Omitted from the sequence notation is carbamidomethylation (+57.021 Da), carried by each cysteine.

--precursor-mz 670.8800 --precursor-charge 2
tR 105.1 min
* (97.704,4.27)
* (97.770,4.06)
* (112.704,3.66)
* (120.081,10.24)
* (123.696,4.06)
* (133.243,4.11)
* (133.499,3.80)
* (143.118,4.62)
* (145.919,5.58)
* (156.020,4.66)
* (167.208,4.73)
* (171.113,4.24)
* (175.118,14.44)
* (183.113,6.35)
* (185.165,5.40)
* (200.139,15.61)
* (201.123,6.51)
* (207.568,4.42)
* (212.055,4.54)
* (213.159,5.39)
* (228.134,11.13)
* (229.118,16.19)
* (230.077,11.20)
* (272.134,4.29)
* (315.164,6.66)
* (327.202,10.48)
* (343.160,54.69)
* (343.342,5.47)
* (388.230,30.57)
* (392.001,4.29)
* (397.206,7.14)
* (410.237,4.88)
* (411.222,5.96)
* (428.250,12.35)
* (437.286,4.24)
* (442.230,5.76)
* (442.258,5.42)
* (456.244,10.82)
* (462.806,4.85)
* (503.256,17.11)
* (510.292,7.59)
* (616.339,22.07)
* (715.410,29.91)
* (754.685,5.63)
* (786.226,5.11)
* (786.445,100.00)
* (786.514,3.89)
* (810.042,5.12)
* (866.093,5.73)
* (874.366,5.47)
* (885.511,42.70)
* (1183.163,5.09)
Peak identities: 175.118 y1+, 388.230 y3+, 503.256 y4+, 616.339 y5+, 715.410 y6+, 786.445 y7+, 885.511 y8+, 229.118 b2+, 343.160 b3+, 456.244 b4+, 272.134 y2-NH3+, 201.123 a2+, 315.164 a3+, 428.250 a4+, 143.118 internal VA-CO, 171.113 internal VA, 185.165 internal LV-CO, 200.139 internal NL-CO, 213.159 internal LV, 228.134 internal NL, 230.077 internal DN, 327.202 internal NLV, 442.230 internal DNLV
Suggested sequence: LDNLVAVIDVNR - secure, 99%
Modified residues: none
Calculated monoisotopic mass: 1339.7460 Da
Error: -0.4 ppm
Share of listed intensity explained: 75%
Backbone bonds with an ion: 9 of 11
Taxon: Sparus aurata
Residues whose order the peaks leave open: L1-D2, V10-N11

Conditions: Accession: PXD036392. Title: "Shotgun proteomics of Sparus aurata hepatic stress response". Biological source: Sparus aurata. Recorded for this sample: material: liver; trial: overcrowding; time: 54 days. Proteolytic enzyme: trypsin. The mass spectrometer was Q Exactive.